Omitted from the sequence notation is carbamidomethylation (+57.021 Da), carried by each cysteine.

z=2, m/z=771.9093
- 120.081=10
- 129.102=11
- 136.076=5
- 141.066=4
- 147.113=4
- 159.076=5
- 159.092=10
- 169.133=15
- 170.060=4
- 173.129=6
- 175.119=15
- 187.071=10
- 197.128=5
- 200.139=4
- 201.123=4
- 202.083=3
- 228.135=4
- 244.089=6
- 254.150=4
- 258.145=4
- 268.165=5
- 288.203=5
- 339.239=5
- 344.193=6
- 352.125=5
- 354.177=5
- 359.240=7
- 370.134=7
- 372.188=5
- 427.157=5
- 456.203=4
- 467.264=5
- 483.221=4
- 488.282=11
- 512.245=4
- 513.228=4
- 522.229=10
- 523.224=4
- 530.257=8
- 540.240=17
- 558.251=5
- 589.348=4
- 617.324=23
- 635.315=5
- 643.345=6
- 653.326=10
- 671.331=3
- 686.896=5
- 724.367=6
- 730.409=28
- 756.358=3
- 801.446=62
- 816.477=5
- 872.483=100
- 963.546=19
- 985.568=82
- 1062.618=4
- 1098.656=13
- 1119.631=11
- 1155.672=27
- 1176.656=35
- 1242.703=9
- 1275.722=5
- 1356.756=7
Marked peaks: {"y1 +R": 175.119, "y2 +I": 288.203, "y3 +A": 359.240, "y4 +E": 488.282, "y5 +E": 617.324, "y6 +I": 730.409, "y7 +A": 801.446, "y8 +A": 872.483, "y9 +L": 985.568, "y10 +L": 1098.656, "y11 +G": 1155.672, "y12 +S": 1242.703, "y14 +GG": 1356.756, "b2 +GE": 187.071, "b3 +G": 244.089, "b7": 558.251, "b8 +L": 671.331, "b5-H2O": 370.134, "b6-H2O": 427.157, "b7-H2O": 540.240, "b8-H2O": 653.326, "b9-H2O": 724.367, "a2": 159.076, "a7": 530.257, "a8": 643.345, "int GGS": 202.083, "int SGL": 258.145}
Candidate sequences:
1. GEGGSGLLAAIEEAIR, confident
Elemental formula: C65H111N19O24
Theoretical neutral mass: 1541.8049 Da
Intensity explained: 66%
Bonds covered: 14 of 15
Organism: Mus musculus
Precursor neutral mass: 1541.804 Da
Order not shown by the fragments: G1-E2

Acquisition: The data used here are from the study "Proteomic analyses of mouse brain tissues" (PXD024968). The origin of the sample is Mus musculus. Proteins were subjected to digestion with trypsin. MS/MS on Q Exactive HF, fragmentation by HCD.